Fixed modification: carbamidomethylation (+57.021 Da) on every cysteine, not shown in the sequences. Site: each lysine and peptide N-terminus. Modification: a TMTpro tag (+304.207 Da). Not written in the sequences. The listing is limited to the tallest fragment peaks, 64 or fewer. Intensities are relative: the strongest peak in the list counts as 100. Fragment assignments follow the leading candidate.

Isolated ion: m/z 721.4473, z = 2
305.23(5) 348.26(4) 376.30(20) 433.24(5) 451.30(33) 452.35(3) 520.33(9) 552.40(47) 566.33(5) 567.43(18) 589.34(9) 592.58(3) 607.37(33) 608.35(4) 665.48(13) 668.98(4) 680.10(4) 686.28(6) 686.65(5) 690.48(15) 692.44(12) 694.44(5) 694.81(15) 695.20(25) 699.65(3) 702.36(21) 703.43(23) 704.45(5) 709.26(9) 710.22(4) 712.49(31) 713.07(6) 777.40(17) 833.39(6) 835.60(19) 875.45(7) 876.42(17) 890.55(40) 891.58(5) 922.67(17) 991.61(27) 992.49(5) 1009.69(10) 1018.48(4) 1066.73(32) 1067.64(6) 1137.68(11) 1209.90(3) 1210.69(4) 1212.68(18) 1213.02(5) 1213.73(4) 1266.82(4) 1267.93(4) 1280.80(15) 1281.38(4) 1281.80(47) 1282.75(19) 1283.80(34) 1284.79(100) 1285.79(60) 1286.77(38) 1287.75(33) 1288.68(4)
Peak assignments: 451.30 is y(1) | 552.40 is y(2) | 665.48 is y(3) | 835.60 is y(5) | 922.67 is y(6) | 1009.69 is y(7) | 1066.73 is y(8) | 376.30 is b(1) | 520.33 is b(3) | 607.37 is b(4) | 777.40 is b(6) | 890.55 is b(7) | 991.61 is b(8) | 589.34 is b(4)-H2O | 702.36 is b(5)-H2O | 348.26 is a(1) | 692.44 is a(5) | 712.49 is parent-H2O++ | 452.35 is y(1) 13C | 608.35 is b(4) 13C | 891.58 is b(7) 13C | 992.49 is b(8) 13C | 1067.64 is y(8) 13C
Likeliest peptide: AGSSIGITK (99%)
Mods: only the fixed ones
Formula: C51[13C]14H114N12[15N]4O19
Calculated monoisotopic mass: 1440.8797 Da
Bonds covered: 7 of 8
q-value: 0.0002
From protein: D-alanine--D-alanine ligase (ddl, A0A291QGW7)
Protein positions: 223-231
Organism: Streptomyces formicae

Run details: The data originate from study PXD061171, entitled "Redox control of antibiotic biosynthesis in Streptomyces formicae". Organism of origin: Streptomyces formicae. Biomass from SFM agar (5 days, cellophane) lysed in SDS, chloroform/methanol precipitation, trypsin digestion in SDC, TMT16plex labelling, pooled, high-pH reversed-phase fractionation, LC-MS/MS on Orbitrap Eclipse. Digestion protease: trypsin. The spectra come from Orbitrap Eclipse, and fragmentation was by CID. Expect fragment mass errors of up to 0.5 m/z.